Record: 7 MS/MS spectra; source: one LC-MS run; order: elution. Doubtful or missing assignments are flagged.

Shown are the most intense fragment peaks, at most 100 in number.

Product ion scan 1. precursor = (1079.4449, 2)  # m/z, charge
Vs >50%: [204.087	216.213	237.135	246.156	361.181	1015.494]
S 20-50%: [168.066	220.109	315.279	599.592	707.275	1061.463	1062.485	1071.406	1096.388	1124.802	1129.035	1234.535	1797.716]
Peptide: VHTEC(cam)C(cam)HGDLLEC(cam)ADDRA
Assignment confidence: good
Mods: carbamidomethylation on C5, carbamidomethylation on C6 and carbamidomethylation on C13
Matched peaks:
- 237.14: b2
- 246.16: y2
- 361.18: y3
- 707.28: y6
- 1062.49: y9
- 1096.39: b9
- 1234.54: y11
- 1797.72: b15

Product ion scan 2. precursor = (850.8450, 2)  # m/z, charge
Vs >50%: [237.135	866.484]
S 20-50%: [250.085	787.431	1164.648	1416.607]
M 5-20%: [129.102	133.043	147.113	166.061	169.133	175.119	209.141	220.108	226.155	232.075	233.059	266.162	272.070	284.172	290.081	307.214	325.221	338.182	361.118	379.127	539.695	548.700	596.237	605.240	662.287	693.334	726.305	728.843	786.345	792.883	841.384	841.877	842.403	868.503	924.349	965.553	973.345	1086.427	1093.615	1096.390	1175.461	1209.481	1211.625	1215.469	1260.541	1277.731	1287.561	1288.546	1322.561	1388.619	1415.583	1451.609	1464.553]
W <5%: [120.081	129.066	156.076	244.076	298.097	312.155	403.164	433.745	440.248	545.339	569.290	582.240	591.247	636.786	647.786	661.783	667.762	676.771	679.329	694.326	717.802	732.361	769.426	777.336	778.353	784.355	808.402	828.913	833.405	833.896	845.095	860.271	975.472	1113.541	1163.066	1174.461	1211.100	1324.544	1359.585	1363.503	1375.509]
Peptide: VHTEC(cam)C(cam)HGDLLEC(cam)A
Assignment confidence: firm
Mods: carbamidomethylation on C5, carbamidomethylation on C6 and carbamidomethylation on C13
Matched peaks:
- 133.04: immonium C(cam)
- 209.14: a2
- 232.08: y2-H2O
- 237.14: b2
- 250.09: y2
- 338.18: b3
- 361.12: y3-H2O
- 379.13: y3
- 403.16: internal-LEC(cam)
- 539.70: b9-H2O(2+)
- 548.70: b9(2+)
- 596.24: b10-H2O(2+)
- 605.24: b10(2+)
- 661.78: b11(2+)
- 662.29: b11(2+) iso1
- 726.31: b12(2+)
- 777.34: y7
- 924.35: b7
- 1096.39: b9
- 1209.48: b10
- 1322.56: b11
- 1363.50: y11
- 1451.61: b12
- 1464.55: y12

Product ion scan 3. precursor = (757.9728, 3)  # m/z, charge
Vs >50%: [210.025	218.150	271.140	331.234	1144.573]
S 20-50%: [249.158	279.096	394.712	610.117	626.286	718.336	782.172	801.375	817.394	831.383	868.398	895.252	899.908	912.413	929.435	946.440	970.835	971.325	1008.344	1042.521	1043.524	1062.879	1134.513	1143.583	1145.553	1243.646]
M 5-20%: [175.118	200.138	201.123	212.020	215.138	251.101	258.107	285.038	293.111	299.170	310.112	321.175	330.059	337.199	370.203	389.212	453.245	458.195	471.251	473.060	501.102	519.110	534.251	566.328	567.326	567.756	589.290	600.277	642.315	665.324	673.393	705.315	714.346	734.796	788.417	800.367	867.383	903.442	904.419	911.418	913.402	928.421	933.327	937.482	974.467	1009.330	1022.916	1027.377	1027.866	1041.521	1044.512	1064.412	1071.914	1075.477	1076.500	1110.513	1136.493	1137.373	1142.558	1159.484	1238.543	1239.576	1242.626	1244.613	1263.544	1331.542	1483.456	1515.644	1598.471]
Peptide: EC(cam)C(cam)HGDLLEC(cam)ADDRADLAK plus an aluminium ion in place of three protons (+23.958 Da), site not determined
Assignment confidence: good
Matched peaks:
- 200.14: y2-H2O
- 201.12: y2-NH3
- 218.15: y2
- 331.23: y3
- 337.20: y6(2+)
- 394.71: y7(2+)
- 567.76: y10(2+)
- 600.28: y16(3+)
- 673.39: y6
- 788.42: y7
- 831.38: y15(2+)
- 899.91: y16(2+)
- 903.44: y8
- 971.33: b16(2+)
- 974.47: y9
- 1009.33: b8
- 1027.87: b17(2+)
- 1134.51: y10
- 1263.54: y11

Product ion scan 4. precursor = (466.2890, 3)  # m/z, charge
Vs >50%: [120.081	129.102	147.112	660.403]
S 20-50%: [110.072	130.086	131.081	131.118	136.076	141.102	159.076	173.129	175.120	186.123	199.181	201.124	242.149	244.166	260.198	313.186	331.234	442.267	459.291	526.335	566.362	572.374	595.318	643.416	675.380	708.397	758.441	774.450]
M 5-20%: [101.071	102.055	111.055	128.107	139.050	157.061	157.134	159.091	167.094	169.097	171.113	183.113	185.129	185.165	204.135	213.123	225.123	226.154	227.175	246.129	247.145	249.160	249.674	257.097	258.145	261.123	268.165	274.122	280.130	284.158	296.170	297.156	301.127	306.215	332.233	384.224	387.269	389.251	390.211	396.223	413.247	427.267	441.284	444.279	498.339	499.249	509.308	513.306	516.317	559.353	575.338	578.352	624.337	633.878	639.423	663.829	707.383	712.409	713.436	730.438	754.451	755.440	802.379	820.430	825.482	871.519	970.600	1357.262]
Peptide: LQK(cam)VLDALQAIK
Assignment confidence: good
Mods: carbamidomethylation on K3
Matched peaks:
- 101.07: immonium Q
- 129.10: y1-H2O
- 130.09: y1-NH3
- 147.11: y1
- 225.12: b2-NH3
- 242.15: b2
- 260.20: y2
- 313.19: internal-ALQ
- 331.23: y3
- 384.22: internal-ALQA
- 413.25: b7(2+)
- 427.27: b3
- 441.28: y4-H2O
- 442.27: y4-NH3
- 459.29: y4
- 498.34: a4
- 509.31: b4-NH3
- 513.31: internal-K(cam)VLD
- 526.34: b4
- 572.37: y5
- 578.35: y10(2+)
- 633.88: y11-NH3(2+)
- 639.42: b5
- 643.42: y6
- 754.45: b6
- 758.44: y7
- 825.48: b7
- 871.52: y8
- 970.60: y9

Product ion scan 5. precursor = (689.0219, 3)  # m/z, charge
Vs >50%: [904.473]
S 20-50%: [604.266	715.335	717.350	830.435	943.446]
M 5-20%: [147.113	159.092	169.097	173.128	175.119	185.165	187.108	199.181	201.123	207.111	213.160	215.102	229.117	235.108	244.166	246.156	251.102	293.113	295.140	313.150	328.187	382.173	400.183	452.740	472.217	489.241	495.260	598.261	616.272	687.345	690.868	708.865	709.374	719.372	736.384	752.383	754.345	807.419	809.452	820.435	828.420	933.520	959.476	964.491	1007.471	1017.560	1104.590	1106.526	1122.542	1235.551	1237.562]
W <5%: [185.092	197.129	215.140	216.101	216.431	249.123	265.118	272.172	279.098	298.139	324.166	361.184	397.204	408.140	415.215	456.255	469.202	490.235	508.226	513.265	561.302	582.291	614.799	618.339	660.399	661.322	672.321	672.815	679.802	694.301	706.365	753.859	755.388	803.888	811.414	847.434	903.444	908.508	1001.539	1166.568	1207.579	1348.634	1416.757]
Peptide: VDLSFSPSQSLPASHAH(ox)LR
Assignment confidence: tentative
Other possibilities: VDLSFSPSQSLPASH(ox)AHLR (speculative)
These differ only in where the modification sits.
Matched peaks for the first candidate:
- 175.12: y1
- 187.11: a2
- 215.10: b2
- 295.14: internal-PSQ-H2O
- 313.15: internal-PSQ
- 328.19: b3
- 397.20: b4-H2O
- 400.18: internal-SPSQ
- 415.22: b4
- 452.74: y8(2+)
- 513.27: internal-PSQSL
- 708.87: y13(2+)
- 736.38: y6
- 752.38: y14(2+)
- 803.89: b16-H2O(2+)
- 807.42: y7
- 904.47: y8
- 943.45: b9-H2O
- 1017.56: y9
- 1104.59: y10

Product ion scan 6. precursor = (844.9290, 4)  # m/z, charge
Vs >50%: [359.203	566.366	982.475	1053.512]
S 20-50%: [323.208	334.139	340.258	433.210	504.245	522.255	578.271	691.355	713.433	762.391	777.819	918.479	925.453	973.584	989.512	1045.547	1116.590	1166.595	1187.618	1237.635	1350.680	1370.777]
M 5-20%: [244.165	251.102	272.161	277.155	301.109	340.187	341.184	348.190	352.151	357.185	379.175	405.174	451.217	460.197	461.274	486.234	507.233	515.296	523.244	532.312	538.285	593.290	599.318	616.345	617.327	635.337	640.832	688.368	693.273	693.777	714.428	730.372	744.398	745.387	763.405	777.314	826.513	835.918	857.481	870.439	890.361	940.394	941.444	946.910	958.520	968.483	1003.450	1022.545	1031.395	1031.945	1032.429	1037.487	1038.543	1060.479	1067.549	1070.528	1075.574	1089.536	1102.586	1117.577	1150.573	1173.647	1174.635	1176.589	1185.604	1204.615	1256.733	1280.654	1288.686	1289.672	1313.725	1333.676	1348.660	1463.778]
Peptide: SC(cam)DK(me3)THTC(cam)PPC(cam)PAPELLGGPSVFLFPPKPK
Assignment confidence: speculative
Matched peaks:
- 244.17: y2
- 566.37: y5
- 693.78: b11(2+)
- 713.43: y6
- 777.82: b13(2+)
- 826.51: y7
- 973.58: y8
- 1032.43: b8
- 1256.73: y11
- 1370.78: y13

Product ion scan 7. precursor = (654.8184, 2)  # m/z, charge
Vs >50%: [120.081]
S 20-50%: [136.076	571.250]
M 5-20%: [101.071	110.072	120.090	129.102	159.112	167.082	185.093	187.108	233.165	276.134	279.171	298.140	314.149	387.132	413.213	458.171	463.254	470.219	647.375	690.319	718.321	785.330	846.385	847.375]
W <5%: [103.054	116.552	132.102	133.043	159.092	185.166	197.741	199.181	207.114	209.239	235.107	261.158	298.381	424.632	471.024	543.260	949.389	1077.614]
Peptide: C(cam)PEALFQPSFL
Assignment confidence: fair
Other possibilities: C(cam)PEAIFQPSFL (speculative)
Mass alone cannot separate the I and L versions.
Matched peaks for the first candidate:
- 101.07: immonium Q
- 120.08: immonium F
- 132.10: y1
- 133.04: a1
- 167.08: internal-PS-H2O
- 185.09: internal-PS
- 207.11: internal-SF-CO
- 235.11: internal-SF
- 261.16: y2-H2O
- 276.13: internal-FQ
- 279.17: y2
- 298.14: internal-PEA
- 387.13: b3
- 458.17: b4
- 463.25: y4
- 543.26: a5
- 571.25: b5
- 718.32: b6
- 846.39: b7

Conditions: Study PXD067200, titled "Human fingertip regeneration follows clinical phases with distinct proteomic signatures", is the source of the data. organism=Homo sapiens. Digested with trypsin. Instrument for these spectra: Q Exactive HF.